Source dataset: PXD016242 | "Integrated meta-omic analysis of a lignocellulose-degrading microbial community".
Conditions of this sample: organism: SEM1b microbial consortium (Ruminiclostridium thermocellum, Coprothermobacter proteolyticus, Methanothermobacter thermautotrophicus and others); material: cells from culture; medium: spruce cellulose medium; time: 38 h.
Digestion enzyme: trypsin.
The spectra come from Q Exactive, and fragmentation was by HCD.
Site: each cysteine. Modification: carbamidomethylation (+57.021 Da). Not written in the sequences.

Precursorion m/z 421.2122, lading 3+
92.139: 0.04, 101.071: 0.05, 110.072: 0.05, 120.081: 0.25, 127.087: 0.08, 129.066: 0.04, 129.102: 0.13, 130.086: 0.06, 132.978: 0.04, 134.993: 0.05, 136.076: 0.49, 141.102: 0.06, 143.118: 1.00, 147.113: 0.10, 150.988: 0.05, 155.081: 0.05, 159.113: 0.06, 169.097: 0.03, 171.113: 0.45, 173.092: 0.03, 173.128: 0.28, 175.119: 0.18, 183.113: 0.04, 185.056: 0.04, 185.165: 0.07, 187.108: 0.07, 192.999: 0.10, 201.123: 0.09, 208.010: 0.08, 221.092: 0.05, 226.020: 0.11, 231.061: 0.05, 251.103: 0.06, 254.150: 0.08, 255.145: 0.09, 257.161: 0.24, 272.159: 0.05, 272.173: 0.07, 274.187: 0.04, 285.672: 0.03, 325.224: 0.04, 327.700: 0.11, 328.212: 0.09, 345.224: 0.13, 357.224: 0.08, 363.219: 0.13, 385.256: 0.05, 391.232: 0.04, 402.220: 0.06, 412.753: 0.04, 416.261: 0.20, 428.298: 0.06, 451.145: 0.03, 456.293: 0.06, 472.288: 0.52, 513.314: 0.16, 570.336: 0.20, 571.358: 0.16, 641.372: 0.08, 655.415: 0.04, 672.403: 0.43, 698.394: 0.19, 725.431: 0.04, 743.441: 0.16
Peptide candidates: {"GIDDYGAGPAAVR": 0.99}
Modified residues: none; Formula: C54H84N16O19; Monoisotopic mass: 1260.6099 Da; Precursor mass error: +3.9 ppm; Matched intensity: 48%; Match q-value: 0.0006; From protein: 8-amino-7-oxononanoate synthase (COPRO5265_1289, B5Y9Z4); Protein positions: 64-76; Species: Coprothermobacter proteolyticus; Precursor neutral mass: 1260.615 Da; Order not fixed by the main ion series: G1-I2, D3-Y5
Interpreted peaks:
- internal GA-CO, 101.071
- internal GP-CO, 127.087
- internal GA, 129.066
- Imm-Y, 136.076
- internal PA-CO, 141.102
- a2, 143.118
- internal GP, 155.081
- internal PA, 169.097
- b2, 171.113
- y1, 175.119
- internal YG, 221.092
- internal DD, 231.061
- y5++, 257.161
- y2, 274.187
- y6++, 285.672
- y3, 345.224
- y4, 416.261
- internal DDYG, 451.145
- y5, 513.314
- y6, 570.336
- y7, 641.372
- y8, 698.394
Apparently also in the isolation window: VATVSLPR, 2+, precursor 421.76. Ions: b3 272.159, y2 272.173, y3 385.256, y4 472.288, y5 571.358, y6 672.403, y7 743.441